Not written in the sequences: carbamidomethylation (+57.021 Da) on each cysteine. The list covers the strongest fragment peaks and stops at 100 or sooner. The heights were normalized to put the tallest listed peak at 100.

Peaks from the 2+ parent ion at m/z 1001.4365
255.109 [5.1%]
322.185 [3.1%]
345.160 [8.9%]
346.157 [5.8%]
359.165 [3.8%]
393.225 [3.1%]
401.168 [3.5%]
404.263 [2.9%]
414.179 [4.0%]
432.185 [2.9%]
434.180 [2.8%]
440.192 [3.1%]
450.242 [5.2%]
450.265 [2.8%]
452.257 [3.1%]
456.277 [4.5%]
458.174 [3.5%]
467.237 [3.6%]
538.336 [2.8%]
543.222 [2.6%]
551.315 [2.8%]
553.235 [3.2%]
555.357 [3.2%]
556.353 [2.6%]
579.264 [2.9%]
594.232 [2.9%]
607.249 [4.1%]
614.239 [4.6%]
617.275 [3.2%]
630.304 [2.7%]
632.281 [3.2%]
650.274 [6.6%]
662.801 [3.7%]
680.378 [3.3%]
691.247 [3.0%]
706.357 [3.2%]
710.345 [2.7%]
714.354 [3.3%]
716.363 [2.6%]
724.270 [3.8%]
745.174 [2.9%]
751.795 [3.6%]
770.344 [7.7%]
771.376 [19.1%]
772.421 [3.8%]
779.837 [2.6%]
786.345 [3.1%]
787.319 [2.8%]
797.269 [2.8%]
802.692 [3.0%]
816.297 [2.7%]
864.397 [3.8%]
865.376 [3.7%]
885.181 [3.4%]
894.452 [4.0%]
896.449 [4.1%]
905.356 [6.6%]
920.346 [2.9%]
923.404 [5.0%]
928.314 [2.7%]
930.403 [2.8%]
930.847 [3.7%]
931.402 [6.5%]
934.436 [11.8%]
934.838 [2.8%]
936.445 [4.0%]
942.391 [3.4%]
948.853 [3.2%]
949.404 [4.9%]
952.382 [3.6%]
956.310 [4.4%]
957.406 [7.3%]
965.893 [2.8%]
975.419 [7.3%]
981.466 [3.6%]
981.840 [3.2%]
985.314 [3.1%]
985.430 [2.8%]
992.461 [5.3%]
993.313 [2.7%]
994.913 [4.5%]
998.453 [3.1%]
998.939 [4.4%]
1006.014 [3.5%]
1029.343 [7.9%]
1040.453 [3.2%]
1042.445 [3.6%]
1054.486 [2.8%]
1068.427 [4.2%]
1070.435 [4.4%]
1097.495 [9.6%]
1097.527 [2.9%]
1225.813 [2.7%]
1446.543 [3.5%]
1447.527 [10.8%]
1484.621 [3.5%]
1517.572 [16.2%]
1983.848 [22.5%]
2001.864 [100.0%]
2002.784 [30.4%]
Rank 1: CIASSEEQYYGYTGAFR
Confidence: 0.90
Close rivals: none found
Mods: only the fixed ones; Molecular formula: C88H124N22O30S; Error: +0.5 ppm; Intensity explained: 32%; Backbone bonds with an ion: 9 of 16; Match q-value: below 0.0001; From protein: Serotransferrin (Q9PT13); Residues: 513-529; Order not shown by the fragments: C1-A3, S5-Q8, Y12-T13, F16-R17
Ion assignments:
y2: 322.185
b3: 345.160
y3: 393.225
b4-H2O: 414.179
b4: 432.185
y4: 450.242
y6: 714.354
y7: 771.376
b8: 905.356
y8: 934.436
b9: 1068.427
y9: 1097.495
precursor: 2001.864

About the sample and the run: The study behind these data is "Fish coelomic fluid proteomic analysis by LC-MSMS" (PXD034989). Protease for the digest: trypsin. What were the spectra measured on? timsTOF Pro.